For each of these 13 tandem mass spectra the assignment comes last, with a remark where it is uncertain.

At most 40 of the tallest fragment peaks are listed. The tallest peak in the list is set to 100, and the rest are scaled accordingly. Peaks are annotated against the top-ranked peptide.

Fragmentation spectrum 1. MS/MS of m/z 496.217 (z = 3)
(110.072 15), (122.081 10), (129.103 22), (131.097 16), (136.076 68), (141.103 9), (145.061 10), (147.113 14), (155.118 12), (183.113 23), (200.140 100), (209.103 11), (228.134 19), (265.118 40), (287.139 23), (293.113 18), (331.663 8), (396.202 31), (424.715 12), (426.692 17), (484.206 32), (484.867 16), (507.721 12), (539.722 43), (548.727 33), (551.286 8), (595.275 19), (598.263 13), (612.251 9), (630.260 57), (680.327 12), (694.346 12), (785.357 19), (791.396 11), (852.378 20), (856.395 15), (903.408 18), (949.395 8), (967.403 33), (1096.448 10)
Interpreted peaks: 129.10 [y1-H2O]; 136.08 [immonium Y]; 147.11 [y1]; 200.14 [a2]; 228.13 [b2]; 265.12 [internal-YE-CO]; 293.11 [internal-YE]; 331.66 [y5-H2O(2+)]; 426.69 [y7(2+)]; 484.21 [y8(2+)]; 539.72 [y9-H2O(2+)]; 548.73 [y9(2+)]; 551.29 [y4]; 598.26 [y10-CH4SO(2+)]; 630.26 [y10(2+)]; 680.33 [y5]; 852.38 [y7]; 903.41 [y8-CH4SO]; 949.40 [y8-H2O]; 967.40 [y8]; 1096.45 [y9]
Interpretation: NLYEDGDEEM[Oxidation]KK (prob. 99%)
Modifications: oxidation on M10

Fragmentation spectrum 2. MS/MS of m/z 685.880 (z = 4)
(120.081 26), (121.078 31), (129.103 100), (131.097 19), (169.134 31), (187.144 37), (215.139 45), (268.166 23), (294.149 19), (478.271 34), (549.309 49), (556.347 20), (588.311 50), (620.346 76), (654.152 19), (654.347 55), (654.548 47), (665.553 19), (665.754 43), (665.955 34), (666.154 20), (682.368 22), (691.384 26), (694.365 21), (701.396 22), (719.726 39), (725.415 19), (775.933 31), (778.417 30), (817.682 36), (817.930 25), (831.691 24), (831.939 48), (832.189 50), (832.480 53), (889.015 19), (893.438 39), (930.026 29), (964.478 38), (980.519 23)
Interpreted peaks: no ion series assigned
Interpretation: unidentified

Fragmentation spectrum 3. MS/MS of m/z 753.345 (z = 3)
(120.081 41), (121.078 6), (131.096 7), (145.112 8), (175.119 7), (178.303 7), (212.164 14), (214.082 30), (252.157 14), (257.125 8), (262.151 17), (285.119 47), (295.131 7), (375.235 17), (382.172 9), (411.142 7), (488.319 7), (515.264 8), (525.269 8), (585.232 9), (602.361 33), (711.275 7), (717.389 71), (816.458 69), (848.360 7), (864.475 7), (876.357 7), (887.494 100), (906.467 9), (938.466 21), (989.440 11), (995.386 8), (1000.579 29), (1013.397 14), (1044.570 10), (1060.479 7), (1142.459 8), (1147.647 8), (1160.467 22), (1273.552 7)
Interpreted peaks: 120.08 [immonium F]; 175.12 [y1]; 214.08 [b3-H3PO4]; 262.15 [y2]; 285.12 [b4-H3PO4]; 375.24 [y3]; 382.17 [b5-H3PO4]; 488.32 [y4]; 585.23 [internal-PPNM[Oxidation]E]; 602.36 [y5]; 717.39 [y6]; 816.46 [y7]; 887.49 [y8]; 906.47 [y17-CH4SO(2+)]; 938.47 [y17(2+)]; 1000.58 [y9]; 1013.40 [b11-H3PO4]; 1147.65 [y10]; 1160.47 [b12-H3PO4]; 1273.55 [b13-H3PO4]
Interpretation: S[Phospho]GSAPPNM[Oxidation]EGSFLAVDNLLSR (prob. 50%) / SGS[Phospho]APPNM[Oxidation]EGSFLAVDNLLSR (prob. 45%)
Protein match: Pumilio homolog 6, chloroplastic (APUM6, Q9C5E7)
Protein positions: 28-48
Taxon: Arabidopsis thaliana

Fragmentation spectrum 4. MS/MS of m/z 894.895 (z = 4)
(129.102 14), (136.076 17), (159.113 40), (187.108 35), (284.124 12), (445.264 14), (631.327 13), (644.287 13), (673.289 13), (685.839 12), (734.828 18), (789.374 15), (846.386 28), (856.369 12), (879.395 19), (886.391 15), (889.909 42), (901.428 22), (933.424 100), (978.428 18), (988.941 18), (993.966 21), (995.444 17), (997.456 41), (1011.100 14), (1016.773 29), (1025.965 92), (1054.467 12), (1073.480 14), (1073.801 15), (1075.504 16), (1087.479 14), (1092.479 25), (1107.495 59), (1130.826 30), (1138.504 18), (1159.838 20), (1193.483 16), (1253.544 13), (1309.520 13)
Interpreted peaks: 136.08 [immonium Y]; 159.11 [a2]; 187.11 [b2]; 284.12 [b3-H2O]; 445.26 [y3]; 631.33 [y5]; 644.29 [b7]; 673.29 [b14-H2O(2+)]; 789.37 [y13(2+)]; 846.39 [y14(2+)]; 856.37 [b17(2+)]; 889.91 [y15(2+)]; 901.43 [y16-CH4SO(2+)]; 933.42 [y16(2+)]; 978.43 [y26(3+)]; 988.94 [y17-NH3(2+)]; 993.97 [y18-CH4SO(2+)]; 997.46 [y17(2+)]; 1016.77 [y27(3+)]; 1025.97 [y18(2+)]; 1054.47 [y28(3+)]; 1073.48 [y29(3+)]; 1073.80 [y29(3+) isotope]; 1075.50 [y19-CH4SO(2+)]; 1092.48 [y30(3+)]; 1107.50 [y19(2+)]; 1130.83 [y31(3+)]; 1159.84 [y32(3+)]
Interpretation: VSDGGLDGKDQGSM[Oxidation]YGQSSNSELQINM[Oxidation]DADNRR (prob. 99%)
Modifications: oxidation on M14 and oxidation on M27
Protein match: Disease resistance protein RLM3 (RLM3, Q9FT77)
Protein positions: 615-647
Taxon: Arabidopsis thaliana

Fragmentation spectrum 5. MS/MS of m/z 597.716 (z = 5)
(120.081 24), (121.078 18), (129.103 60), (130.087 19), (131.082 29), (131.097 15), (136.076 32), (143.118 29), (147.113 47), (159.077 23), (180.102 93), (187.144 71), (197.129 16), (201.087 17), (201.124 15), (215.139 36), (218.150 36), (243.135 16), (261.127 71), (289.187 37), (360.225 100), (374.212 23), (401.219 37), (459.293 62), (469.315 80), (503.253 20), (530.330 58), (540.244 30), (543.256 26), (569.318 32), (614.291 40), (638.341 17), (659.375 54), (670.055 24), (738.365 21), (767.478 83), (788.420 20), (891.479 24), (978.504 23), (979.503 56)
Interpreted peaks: no ion series assigned
Interpretation: no confident match

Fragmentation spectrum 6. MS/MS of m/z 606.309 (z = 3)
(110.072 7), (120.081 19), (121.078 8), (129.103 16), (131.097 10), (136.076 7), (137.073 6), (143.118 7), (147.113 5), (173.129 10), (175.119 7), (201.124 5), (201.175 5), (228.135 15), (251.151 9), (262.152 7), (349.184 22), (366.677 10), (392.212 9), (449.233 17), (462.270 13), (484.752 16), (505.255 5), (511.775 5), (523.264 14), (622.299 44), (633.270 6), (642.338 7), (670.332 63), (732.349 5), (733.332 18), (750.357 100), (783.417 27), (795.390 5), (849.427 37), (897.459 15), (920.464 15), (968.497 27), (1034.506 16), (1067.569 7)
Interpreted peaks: 110.07 [immonium H]; 120.08 [immonium F]; 173.13 [internal-IS-CO]; 175.12 [y1]; 201.12 [internal-IS]; 228.14 [internal-LN]; 251.15 [b2]; 262.15 [y2]; 349.18 [y3]; 366.68 [y6-H2O(2+)]; 392.21 [b8(2+)]; 449.23 [b9(2+)]; 462.27 [y4]; 484.75 [b10(2+)]; 505.26 [b6-H2O]; 523.26 [b6]; 622.30 [y5]; 642.34 [a7]; 670.33 [b7]; 732.35 [y6-H2O]; 733.33 [y6-NH3]; 750.36 [y6]; 783.42 [b8]; 849.43 [y7]; 897.46 [b9]; 920.46 [y8]; 968.50 [b10]; 1034.51 [y9]; 1067.57 [b11]
Interpretation: IHGGSAFLNAVQC[Carbamidomethyl]ISSR (prob. 99%)
Modifications: carbamidomethylation on C13

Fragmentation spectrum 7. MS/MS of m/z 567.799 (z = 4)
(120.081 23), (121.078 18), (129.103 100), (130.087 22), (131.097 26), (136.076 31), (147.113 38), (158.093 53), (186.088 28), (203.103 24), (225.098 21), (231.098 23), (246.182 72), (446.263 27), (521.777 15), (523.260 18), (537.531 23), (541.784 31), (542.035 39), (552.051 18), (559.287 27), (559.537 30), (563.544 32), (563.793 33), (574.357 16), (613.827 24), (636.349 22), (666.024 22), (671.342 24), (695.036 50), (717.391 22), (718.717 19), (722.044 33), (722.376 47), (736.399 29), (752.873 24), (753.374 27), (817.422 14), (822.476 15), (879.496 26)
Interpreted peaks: 120.08 [immonium F]; 129.10 [y1-H2O]; 130.09 [y1-NH3]; 136.08 [immonium Y]; 147.11 [y1]; 158.09 [a2]; 186.09 [b2]; 225.10 [internal-SH]; 246.18 [y2]; 446.26 [y4]; 523.26 [b5]; 563.54 [prec-NH3(4+)]; 563.79 [prec-NH3(4+) isotope]; 574.36 [y5]; 613.83 [y11(2+)]; 636.35 [b6]; 666.02 [y17(3+)]; 671.34 [y12(2+)]; 695.04 [y18(3+)]; 718.72 [y19(3+)]; 752.87 [y13(2+)]; 753.37 [y13(2+) isotope]; 822.48 [y7]; 879.50 [y8]
Interpretation: NASHLLKYDSM[Oxidation]LGTFKAEVK (prob. 99%)
Modifications: oxidation on M11
Protein match: Glyceraldehyde-3-phosphate dehydrogenase GAPB, chloroplastic (GAPB, P25857)
Protein positions: 121-140
Taxon: Arabidopsis thaliana

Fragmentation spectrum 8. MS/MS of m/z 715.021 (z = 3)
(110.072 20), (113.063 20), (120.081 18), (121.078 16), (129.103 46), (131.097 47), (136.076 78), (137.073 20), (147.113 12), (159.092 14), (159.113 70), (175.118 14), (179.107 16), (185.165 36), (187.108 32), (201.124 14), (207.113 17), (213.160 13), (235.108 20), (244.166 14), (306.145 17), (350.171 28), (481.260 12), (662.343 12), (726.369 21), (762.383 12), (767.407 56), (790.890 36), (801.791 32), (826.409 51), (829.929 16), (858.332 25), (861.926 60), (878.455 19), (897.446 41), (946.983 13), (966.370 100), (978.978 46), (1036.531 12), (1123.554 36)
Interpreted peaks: 136.08 [immonium Y]; 159.11 [a2]; 175.12 [y1]; 187.11 [b2]; 201.12 [internal-TV]; 207.11 [internal-YA-CO]; 235.11 [internal-YA]; 306.15 [internal-YAA]; 350.17 [b3]; 662.34 [y13(2+)]; 726.37 [y14(2+)]; 790.89 [y15(2+)]; 826.41 [y16(2+)]; 829.93 [y17-CH4SO(2+)]; 861.93 [y17(2+)]; 878.46 [y8]; 897.45 [y18(2+)]; 946.98 [y19-CH4SO(2+)]; 978.98 [y19(2+)]; 1036.53 [y10]; 1123.55 [y11]
Interpretation: SVYAAAEQTVSSAGSAVM[Oxidation]KNR (prob. 99%)
Modifications: oxidation on M18
Protein match: Binding partner of ACD11 1 (BPA1, Q9LFD5)
Protein positions: 178-198
Taxon: Arabidopsis thaliana

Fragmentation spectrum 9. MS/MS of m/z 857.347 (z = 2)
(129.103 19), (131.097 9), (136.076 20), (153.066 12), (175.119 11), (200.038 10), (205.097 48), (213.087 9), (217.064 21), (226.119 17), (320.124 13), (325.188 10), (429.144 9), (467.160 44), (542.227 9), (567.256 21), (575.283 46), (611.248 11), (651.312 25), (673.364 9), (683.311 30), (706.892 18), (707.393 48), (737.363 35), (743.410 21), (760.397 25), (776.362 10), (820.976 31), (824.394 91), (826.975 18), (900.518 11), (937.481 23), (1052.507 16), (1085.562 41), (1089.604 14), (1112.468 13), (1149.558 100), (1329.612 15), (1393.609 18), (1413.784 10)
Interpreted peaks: 136.08 [immonium Y]; 175.12 [y1]; 213.09 [internal-PD]; 320.12 [b3-H3PO4]; 467.16 [b4-H3PO4]; 567.26 [y5]; 575.28 [y11(2+)]; 673.36 [y7-CH4SO]; 683.31 [y13-H3PO4(2+)]; 737.36 [y7]; 760.40 [y8-CH4SO]; 824.39 [y8]; 937.48 [y9]; 1052.51 [y10]; 1085.56 [y11-CH4SO]; 1149.56 [y11]
Interpretation: YSS[Phospho]M[Oxidation]PDISGLSM[Oxidation]SAR (prob. 90%) / YS[Phospho]SM[Oxidation]PDISGLSM[Oxidation]SAR (prob. 10%)
Modifications: phosphorylation on S3, oxidation on M4 and oxidation on M12
Protein match: Ethylene-insensitive protein 2 (EIN2, Q9S814)
Protein positions: 922-936
Taxon: Arabidopsis thaliana

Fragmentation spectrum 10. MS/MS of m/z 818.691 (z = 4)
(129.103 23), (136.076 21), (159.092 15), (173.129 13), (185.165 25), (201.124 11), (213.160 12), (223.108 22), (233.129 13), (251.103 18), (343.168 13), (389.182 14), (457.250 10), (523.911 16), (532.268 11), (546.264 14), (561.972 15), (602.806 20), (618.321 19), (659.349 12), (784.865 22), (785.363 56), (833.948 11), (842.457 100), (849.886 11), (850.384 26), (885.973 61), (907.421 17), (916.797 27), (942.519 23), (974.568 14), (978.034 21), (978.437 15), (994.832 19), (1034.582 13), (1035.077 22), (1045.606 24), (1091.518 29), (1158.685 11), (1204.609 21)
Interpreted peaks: no ion series assigned
Interpretation: no peptide assigned

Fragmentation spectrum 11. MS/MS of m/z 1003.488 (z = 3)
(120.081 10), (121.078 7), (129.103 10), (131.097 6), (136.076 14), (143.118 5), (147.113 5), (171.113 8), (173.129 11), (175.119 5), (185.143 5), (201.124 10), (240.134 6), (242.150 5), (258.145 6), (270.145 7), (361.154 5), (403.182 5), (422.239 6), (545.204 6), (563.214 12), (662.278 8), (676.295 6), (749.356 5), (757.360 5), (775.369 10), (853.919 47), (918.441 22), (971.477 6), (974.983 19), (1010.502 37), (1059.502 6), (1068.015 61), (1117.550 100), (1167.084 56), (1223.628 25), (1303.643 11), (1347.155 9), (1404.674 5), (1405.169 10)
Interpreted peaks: no ion series assigned
Interpretation: unassigned

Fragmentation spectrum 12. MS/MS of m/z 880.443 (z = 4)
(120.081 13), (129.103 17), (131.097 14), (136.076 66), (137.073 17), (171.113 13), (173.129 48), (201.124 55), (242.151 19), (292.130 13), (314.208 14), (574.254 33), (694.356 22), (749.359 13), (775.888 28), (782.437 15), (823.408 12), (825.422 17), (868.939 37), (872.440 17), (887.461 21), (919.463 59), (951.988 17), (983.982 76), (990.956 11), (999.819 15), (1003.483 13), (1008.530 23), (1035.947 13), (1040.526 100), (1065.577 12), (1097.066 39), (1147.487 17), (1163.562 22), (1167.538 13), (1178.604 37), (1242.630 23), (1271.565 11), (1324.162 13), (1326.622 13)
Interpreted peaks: no ion series assigned
Interpretation: unassigned

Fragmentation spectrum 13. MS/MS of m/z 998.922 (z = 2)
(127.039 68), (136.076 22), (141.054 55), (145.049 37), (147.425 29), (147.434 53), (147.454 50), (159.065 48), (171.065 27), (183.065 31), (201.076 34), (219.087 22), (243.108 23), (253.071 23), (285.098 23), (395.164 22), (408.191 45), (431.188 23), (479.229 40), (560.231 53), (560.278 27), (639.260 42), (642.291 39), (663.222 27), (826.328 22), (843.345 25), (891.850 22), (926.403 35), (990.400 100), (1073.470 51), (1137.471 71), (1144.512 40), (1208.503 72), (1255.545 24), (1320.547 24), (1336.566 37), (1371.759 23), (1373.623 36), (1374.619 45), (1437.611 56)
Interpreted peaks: 136.08 [immonium Y]; 408.19 [y3]; 431.19 [b4]; 479.23 [y4]; 560.23 [b5]; 642.29 [y5]; 843.35 [b8-NH3]; 926.40 [y8-CH4SO]; 990.40 [y8]; 1073.47 [y9-CH4SO]; 1137.47 [y9]; 1144.51 [y10-CH4SO]; 1336.57 [y11]; 1373.62 [y12-CH4SO]; 1374.62 [y12-CH4SO isotope]; 1437.61 [y12]
Interpretation: STQNETQAFSNM[Oxidation]YAM[Oxidation]NK (prob. 99%)
Modifications: oxidation on M12 and oxidation on M15

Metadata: The origin of the sample is Arabidopsis thaliana. The peptides were measured on Orbitrap Fusion Lumos.